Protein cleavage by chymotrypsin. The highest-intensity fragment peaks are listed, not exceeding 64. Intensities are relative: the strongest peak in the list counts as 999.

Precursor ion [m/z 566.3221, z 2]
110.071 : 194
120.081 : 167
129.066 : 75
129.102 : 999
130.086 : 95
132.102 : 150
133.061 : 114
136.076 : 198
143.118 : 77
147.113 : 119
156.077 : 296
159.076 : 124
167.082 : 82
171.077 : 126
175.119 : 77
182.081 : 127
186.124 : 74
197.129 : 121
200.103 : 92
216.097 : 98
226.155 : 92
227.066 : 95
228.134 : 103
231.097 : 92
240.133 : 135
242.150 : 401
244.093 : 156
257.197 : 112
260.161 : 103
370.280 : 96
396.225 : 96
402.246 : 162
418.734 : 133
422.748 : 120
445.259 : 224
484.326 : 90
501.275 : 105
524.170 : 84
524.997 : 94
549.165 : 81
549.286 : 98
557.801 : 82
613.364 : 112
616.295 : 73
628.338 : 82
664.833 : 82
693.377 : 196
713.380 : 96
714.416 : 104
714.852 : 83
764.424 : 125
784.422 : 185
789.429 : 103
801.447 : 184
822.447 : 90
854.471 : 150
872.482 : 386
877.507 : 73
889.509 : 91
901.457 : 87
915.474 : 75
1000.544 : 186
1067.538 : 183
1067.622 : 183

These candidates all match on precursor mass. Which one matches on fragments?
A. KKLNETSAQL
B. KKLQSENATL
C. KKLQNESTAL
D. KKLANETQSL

A, namely KKLNETSAQL. b and y ion matches: 10 for A, 5 for B, 4 for C and 4 for D.

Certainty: confident
Fragment annotation:
242.15	y_2-H2O
872.48	b_8
1000.54	b_9
784.42	b_7-NH3
801.45	b_7
132.10	y_1
854.47	b_8-H2O
613.36	b_5
257.20	b_2
501.28	y_5-H2O
714.42	b_6
260.16	y_2
370.28	b_3
484.33	b_4
557.80	prec-NH3^2+